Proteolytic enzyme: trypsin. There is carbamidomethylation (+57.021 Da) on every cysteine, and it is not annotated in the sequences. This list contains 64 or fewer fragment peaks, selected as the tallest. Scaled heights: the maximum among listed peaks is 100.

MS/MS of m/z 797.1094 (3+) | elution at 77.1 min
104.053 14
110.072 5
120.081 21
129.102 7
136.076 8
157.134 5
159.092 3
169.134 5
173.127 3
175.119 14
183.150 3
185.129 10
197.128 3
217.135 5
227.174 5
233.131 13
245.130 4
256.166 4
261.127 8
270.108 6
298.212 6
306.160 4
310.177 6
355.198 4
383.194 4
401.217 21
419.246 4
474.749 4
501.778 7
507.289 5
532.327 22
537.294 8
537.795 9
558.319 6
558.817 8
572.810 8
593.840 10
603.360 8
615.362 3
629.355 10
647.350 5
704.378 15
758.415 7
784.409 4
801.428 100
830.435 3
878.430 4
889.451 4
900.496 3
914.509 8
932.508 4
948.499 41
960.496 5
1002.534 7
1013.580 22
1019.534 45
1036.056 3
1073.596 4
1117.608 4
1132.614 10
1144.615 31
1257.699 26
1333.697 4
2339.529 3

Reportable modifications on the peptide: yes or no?
No, nothing to report.

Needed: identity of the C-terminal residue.
Arginine (R)

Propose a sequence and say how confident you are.
LAAPIHPDVVMLIAFPGDILMR
Confidence: firm

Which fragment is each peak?
104.053	imm(M)
110.072	imm(H)
120.081	imm(F)
157.134	a2
175.119	y1
185.129	b2
217.135	ML-28 internal
227.174	LI internal
245.130	ML internal
256.166	b3
270.108	PGD internal
298.212	LIA internal
306.160	y2
383.194	PGDI internal
401.217	y7(2+)
419.246	y3
474.749	y8(2+)
507.289	b10(2+)
532.327	y4
572.810	b11(2+)
603.360	b6
629.355	b12(2+)
647.350	y5
704.378	y6
784.409	y7-17
801.428	y7
914.509	b9
948.499	y8
1013.580	b10
1019.534	y9
1132.614	y10
1144.615	b11
1257.699	b12

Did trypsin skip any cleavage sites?
No, none.

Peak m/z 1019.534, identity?
The ion observed at m/z 1019.534 is y9. It represents the last 9 residues (AFPGDILMR), charge 1+.